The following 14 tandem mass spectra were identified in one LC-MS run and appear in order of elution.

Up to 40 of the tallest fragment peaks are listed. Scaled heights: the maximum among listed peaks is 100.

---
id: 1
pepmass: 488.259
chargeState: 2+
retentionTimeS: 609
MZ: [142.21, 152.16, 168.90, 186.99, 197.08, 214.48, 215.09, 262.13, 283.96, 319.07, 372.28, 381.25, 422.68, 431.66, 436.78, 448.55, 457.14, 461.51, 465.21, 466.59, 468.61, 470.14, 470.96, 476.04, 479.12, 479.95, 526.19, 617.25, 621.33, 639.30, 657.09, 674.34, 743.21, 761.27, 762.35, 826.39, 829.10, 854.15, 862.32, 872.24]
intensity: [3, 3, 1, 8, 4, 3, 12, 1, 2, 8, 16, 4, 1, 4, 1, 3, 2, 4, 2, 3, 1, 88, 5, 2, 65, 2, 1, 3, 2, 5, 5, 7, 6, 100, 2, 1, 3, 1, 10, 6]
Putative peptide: LTSGQGIGDK [high]
Bond coverage: 6 of 9
Observed mass: 974.503 Da
Marked peaks: 186.99 is a(2) | 197.08 is b(2)-H2O | 215.09 is b(2) | 262.13 is y(2) | 283.96 is b(3)-H2O | 319.07 is y(3) | 372.28 is y(8)-H2O^2 | 381.25 is y(8)^2 | 431.66 is y(9)^2 | 470.14 is b(5)-NH3 | 470.96 is b(5)-NH3 M+1 | 479.12 is precursor-H2O^2 | 526.19 is b(6)-H2O | 617.25 is y(6) | 639.30 is b(7)-H2O | 674.34 is y(7) | 743.21 is y(8)-H2O | 761.27 is y(8) | 762.35 is y(8) M+1 | 862.32 is y(9)

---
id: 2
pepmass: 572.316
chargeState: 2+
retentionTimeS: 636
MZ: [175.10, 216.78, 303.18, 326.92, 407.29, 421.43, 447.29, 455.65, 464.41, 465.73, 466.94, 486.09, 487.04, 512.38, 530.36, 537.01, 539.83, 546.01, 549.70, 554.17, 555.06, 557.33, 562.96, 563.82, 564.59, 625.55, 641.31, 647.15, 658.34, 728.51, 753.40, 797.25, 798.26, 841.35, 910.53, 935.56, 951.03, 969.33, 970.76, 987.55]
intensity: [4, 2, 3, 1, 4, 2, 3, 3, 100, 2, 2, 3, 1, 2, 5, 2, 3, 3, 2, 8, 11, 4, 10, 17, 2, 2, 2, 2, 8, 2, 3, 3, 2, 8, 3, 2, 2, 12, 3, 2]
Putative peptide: SEIRQNLQR [high]
Bond coverage: 6 of 8
Observed mass: 1142.617 Da
Marked peaks: 175.10 is y(1) | 303.18 is y(2) | 464.41 is y(7)^2 | 486.09 is b(4) | 530.36 is y(4) | 562.96 is precursor-H2O^2 | 641.31 is y(5)-NH3 | 658.34 is y(5) | 728.51 is b(6) | 841.35 is b(7) | 910.53 is y(7)-NH3 | 969.33 is b(8)

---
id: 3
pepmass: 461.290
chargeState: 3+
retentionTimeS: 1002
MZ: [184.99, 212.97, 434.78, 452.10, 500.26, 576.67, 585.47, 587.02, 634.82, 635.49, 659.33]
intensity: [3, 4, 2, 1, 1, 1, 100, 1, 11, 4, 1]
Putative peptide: IVGLQTEKPLKR [fairly high]
Bond coverage: 2 of 11
Observed mass: 1380.848 Da
Marked peaks: 184.99 is a(2) | 212.97 is b(2) | 585.47 is y(10)^2 | 634.82 is y(11)^2

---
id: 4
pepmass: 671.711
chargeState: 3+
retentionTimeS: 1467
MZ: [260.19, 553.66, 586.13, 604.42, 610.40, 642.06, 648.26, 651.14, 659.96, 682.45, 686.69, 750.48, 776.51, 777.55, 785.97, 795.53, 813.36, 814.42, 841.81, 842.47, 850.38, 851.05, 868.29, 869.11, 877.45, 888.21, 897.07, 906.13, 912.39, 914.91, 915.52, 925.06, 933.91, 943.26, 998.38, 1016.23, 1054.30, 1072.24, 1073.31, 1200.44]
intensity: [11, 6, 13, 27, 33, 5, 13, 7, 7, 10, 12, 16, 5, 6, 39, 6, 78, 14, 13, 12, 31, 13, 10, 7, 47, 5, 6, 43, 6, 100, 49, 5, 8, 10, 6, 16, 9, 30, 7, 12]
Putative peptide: AIEEAKAETEKPTLIEIK [high]
Bond coverage: 13 of 17
Observed mass: 2012.111 Da
Marked peaks: 260.19 is y(2) | 586.13 is y(10)^2 | 604.42 is y(16)-H2O^3 | 610.40 is y(16)^3 | 648.26 is y(17)^3 | 651.14 is y(11)^2 | 686.69 is y(12)^2 | 750.48 is y(13)^2 | 785.97 is y(14)^2 | 795.53 is y(7)-H2O | 813.36 is y(7) | 814.42 is y(7) M+1 | 841.81 is y(15)-NH3^2 or y(15)-H2O^2 | 842.47 is b(8) | 850.38 is y(15)^2 | 868.29 is b(16)-H2O^2 | 877.45 is b(16)^2 | 914.91 is y(16)^2 | 925.06 is b(17)-H2O^2 | 933.91 is b(17)^2 | 943.26 is b(9) | 1054.30 is b(10)-H2O | 1072.24 is b(10) | 1073.31 is b(10) M+1 | 1200.44 is b(11)

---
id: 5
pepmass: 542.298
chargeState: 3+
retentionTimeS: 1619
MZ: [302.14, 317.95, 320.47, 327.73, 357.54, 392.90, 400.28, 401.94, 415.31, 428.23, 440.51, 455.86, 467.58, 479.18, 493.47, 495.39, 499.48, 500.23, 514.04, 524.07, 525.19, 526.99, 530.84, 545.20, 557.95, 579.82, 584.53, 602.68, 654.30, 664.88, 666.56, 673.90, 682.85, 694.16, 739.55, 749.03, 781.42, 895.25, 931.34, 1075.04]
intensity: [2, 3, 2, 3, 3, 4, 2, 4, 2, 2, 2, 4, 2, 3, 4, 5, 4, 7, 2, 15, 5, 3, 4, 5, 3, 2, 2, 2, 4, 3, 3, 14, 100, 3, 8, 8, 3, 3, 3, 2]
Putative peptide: FLGFTKEEAGLREK [high]
Bond coverage: 4 of 13
Observed mass: 1623.872 Da
Marked peaks: 317.95 is b(3) | 545.20 is y(4) | 654.30 is y(11)^2 | 673.90 is y(12)-H2O^2 | 682.85 is y(12)^2 | 694.16 is b(6) | 931.34 is y(8)

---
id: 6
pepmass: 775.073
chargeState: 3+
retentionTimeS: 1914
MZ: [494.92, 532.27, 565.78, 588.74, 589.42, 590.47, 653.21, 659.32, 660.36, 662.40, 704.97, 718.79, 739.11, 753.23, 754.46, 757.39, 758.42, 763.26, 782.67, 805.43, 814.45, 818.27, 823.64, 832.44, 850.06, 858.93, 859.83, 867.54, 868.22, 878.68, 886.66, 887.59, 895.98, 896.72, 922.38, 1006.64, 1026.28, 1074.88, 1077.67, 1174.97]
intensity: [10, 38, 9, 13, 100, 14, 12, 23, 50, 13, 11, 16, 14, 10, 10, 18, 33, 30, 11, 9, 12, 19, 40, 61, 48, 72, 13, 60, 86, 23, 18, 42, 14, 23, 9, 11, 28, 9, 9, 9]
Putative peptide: VKGSSTVVYDGTEINLAGPYPR [fairly high]
Bond coverage: 7 of 21
Observed mass: 2322.197 Da
Marked peaks: 532.27 is y(4) | 589.42 is y(5) | 590.47 is y(5) M+1 | 659.32 is b(7) | 660.36 is y(6) | 662.40 is b(13)^2 | 718.79 is b(14)^2 | 758.42 is b(8) | 823.64 is b(16)-H2O^2 | 832.44 is b(16)^2 | 858.93 is b(17)-H2O^2 | 868.22 is b(17)^2 | 887.59 is y(8) or b(18)-H2O^2 | 896.72 is b(18)^2

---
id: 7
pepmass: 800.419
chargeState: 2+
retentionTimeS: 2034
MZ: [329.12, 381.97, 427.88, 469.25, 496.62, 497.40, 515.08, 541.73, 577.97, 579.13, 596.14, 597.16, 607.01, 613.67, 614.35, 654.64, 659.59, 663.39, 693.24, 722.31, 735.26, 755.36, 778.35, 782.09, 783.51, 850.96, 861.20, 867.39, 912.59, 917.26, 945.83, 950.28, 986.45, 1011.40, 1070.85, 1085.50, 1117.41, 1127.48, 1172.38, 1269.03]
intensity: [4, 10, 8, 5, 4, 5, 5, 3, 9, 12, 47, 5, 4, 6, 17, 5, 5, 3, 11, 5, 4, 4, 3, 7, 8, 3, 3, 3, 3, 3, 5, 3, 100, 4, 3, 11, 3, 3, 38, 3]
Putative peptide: TINVSVPDEVLEER [fairly high]
Bond coverage: 4 of 13
Observed mass: 1598.823 Da
Marked peaks: 329.12 is b(3) | 515.08 is b(5) | 577.97 is y(10)-H2O^2 | 596.14 is b(6)-H2O | 597.16 is b(6)-H2O M+1 | 614.35 is b(6) | 693.24 is y(12)^2 or b(7)-H2O | 986.45 is y(8) | 1085.50 is y(9) | 1172.38 is y(10)

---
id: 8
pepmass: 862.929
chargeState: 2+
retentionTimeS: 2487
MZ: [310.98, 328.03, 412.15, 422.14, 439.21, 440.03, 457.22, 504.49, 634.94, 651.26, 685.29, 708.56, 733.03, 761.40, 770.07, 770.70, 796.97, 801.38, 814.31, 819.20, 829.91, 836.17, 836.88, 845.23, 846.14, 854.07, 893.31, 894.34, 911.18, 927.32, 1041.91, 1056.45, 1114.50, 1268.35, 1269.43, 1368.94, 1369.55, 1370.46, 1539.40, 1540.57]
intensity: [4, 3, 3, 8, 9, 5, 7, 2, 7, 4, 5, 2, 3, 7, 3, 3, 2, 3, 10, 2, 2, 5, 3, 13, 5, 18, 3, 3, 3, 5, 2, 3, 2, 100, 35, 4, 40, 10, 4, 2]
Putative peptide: GQGLTPEDIYFDELK [high]
Bond coverage: 5 of 14
Observed mass: 1723.843 Da
Marked peaks: 328.03 is a(4) | 439.21 is b(5)-H2O | 457.22 is b(5) | 634.94 is y(10)^2 | 651.26 is y(5) | 685.29 is y(11)^2 | 761.40 is y(13)-H2O^2 | 814.31 is y(6) | 854.07 is precursor-H2O^2 | 893.31 is b(9)-H2O | 911.18 is b(9) | 927.32 is y(7) | 1056.45 is b(10)-H2O | 1268.35 is y(10) | 1269.43 is y(10) M+1 | 1369.55 is y(11) | 1370.46 is y(11) M+1

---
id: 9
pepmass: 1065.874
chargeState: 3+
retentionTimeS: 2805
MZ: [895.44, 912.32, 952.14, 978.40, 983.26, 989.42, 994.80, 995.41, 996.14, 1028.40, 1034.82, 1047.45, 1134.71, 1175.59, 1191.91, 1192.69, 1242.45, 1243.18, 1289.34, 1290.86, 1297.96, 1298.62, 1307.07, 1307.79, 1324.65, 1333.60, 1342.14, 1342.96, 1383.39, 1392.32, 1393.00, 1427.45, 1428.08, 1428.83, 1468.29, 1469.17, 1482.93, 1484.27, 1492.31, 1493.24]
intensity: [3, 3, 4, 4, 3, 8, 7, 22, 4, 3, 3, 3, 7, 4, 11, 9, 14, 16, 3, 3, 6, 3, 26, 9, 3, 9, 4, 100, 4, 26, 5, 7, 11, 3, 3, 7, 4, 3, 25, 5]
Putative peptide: LVEAVAETDEALMEKYLDGEEITKEELK [high]
Bond coverage: 10 of 27
Observed mass: 3194.600 Da
Marked peaks: 995.41 is y(26)^3 | 1034.82 is y(17)^2 | 1134.71 is y(19)^2 | 1175.59 is y(10) | 1191.91 is y(20)^2 | 1242.45 is y(21)^2 | 1307.07 is y(22)^2 | 1333.60 is y(23)-H2O^2 | 1342.96 is y(23)^2 | 1392.32 is y(24)^2 | 1428.08 is y(25)^2 | 1492.31 is y(26)^2

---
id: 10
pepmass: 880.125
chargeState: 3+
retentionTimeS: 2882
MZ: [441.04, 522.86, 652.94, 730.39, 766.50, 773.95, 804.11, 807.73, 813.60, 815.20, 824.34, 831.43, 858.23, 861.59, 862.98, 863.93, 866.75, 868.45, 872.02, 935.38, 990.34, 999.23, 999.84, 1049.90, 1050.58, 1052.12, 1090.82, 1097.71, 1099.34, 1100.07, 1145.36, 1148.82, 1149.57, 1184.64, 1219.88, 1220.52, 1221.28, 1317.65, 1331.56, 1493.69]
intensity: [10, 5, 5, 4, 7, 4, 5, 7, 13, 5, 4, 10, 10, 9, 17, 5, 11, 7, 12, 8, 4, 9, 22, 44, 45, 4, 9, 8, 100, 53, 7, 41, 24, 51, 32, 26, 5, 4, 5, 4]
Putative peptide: AQAAVVTEM(+15.99)DLLSTYAADLQDKIR [fairly high]
Bond coverage: 10 of 23
Observed mass: 2637.353 Da
Marked peaks: 441.04 is b(5) | 766.50 is y(20)^3 | 804.11 is y(14)^2 | 861.59 is y(15)^2 | 935.38 is y(16)^2 | 999.84 is y(17)^2 | 1049.90 is y(18)^2 | 1090.82 is y(19)-H2O^2 | 1099.34 is y(19)^2 | 1145.36 is b(11) | 1148.82 is y(20)^2 | 1184.64 is y(21)^2 | 1219.88 is y(22)^2 | 1493.69 is y(13)

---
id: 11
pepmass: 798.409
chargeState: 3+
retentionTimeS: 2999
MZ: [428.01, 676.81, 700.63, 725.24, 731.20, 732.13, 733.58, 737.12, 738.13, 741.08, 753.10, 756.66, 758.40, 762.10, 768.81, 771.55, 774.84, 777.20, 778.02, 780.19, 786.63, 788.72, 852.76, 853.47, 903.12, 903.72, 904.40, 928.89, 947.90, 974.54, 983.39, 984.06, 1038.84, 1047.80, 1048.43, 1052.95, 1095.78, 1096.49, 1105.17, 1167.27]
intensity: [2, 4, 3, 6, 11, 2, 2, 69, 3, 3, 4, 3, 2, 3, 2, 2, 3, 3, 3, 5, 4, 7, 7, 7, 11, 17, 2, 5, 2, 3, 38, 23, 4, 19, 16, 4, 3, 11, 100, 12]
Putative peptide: AINEC(+57.02)TTVEEVIALVEEM(+15.99)KAK [fairly high]
Bond coverage: 5 of 20
Observed mass: 2392.205 Da
Marked peaks: 731.20 is y(19)-H2O^3 | 737.12 is y(19)^3 | 753.10 is y(13)^2 | 903.72 is y(16)^2 | 983.39 is y(17)^2 | 1047.80 is y(18)^2 | 1096.49 is y(19)-NH3^2 or y(19)-H2O^2 | 1105.17 is y(19)^2

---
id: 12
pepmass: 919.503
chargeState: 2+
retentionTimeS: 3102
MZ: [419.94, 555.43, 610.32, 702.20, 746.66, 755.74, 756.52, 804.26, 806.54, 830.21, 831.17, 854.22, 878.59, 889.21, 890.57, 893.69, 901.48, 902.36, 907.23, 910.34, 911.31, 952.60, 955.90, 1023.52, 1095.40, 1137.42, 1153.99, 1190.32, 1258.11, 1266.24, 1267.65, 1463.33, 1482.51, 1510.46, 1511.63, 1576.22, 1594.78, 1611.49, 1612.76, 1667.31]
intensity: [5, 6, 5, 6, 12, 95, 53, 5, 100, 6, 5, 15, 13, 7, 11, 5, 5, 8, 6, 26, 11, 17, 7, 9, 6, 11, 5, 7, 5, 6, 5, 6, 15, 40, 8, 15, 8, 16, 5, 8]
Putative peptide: LITPFENITAMYSLPK [fairly high]
Bond coverage: 5 of 15
Observed mass: 1836.991 Da
Marked peaks: 746.66 is y(13)-H2O^2 | 755.74 is y(13)^2 | 806.54 is y(14)^2 | 1023.52 is y(9) | 1137.42 is y(10) | 1510.46 is y(13) | 1511.63 is y(13) M+1 | 1594.78 is b(14) | 1611.49 is y(14)

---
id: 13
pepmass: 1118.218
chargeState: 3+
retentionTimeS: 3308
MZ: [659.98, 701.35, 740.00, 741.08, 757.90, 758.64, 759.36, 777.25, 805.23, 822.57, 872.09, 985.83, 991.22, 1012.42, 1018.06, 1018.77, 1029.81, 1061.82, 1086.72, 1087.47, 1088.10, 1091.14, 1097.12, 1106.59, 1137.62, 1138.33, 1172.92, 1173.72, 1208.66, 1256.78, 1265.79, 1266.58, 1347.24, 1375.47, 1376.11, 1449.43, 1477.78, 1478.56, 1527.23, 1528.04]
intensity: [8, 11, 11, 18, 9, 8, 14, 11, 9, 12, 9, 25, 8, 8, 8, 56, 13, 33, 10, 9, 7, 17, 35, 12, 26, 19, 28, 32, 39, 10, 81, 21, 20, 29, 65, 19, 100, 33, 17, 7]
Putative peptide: GLEVGM(+15.99)GYNAATDEWVNMIEAGIVDPTKVTR [fairly high]
Bond coverage: 14 of 30
Observed mass: 3351.632 Da
Marked peaks: 701.35 is y(6) | 758.64 is y(20)^3 | 822.57 is y(15)^2 | 872.09 is y(16)^2 | 985.83 is y(27)^3 | 991.22 is b(10)-NH3 | 1018.77 is y(28)^3 | 1029.81 is y(18)^2 | 1061.82 is y(29)^3 | 1137.62 is y(20)^2 | 1172.92 is y(21)^2 | 1208.66 is y(22)^2 | 1256.78 is y(23)-H2O^2 | 1265.79 is y(23)^2 | 1347.24 is y(24)^2 | 1376.11 is y(25)^2 | 1449.43 is y(26)^2 | 1477.78 is y(27)^2 | 1527.23 is y(28)^2

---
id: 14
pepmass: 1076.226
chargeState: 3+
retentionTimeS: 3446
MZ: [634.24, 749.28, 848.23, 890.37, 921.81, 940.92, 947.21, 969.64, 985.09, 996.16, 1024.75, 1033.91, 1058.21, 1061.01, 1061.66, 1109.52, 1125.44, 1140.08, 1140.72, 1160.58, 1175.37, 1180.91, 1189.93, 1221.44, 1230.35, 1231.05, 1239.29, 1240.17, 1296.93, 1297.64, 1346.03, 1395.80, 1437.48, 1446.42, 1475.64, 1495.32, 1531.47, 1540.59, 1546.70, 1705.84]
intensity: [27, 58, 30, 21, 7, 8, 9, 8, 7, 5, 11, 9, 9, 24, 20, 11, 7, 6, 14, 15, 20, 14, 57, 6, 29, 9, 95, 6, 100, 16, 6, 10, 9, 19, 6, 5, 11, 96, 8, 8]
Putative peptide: TDQVKPSGTGESPLAVIAEWVNVVDPTTGMK [fairly high]
Bond coverage: 11 of 30
Observed mass: 3225.656 Da
Marked peaks: 634.24 is y(6) | 749.28 is y(7) | 848.23 is y(8) | 940.92 is b(19)^2 | 947.21 is y(9) | 1033.91 is b(20)^2 | 1061.66 is y(10) | 1140.72 is b(22)^2 | 1160.58 is y(11) | 1189.93 is b(23)^2 | 1231.05 is b(24)-NH3^2 or b(24)-H2O^2 | 1239.29 is b(24)^2 | 1296.93 is b(25)^2 | 1346.03 is b(26)^2 | 1475.64 is y(13) | 1540.59 is b(30)^2 | 1546.70 is y(14)

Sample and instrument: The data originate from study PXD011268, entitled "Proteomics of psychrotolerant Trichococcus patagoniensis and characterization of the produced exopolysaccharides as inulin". Sample organism: Trichococcus patagoniensis. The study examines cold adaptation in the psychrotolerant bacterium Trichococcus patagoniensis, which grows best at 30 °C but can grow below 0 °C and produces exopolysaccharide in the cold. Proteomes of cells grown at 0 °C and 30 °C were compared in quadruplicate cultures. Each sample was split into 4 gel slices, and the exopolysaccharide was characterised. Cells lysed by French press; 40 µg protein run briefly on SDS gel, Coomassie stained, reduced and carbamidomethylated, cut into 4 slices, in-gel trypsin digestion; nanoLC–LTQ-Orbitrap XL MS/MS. Peptides were produced with trypsin as the protease. Fragmentation was done with CID. Fragments were measured at unit resolution, so match them within 0.5 m/z.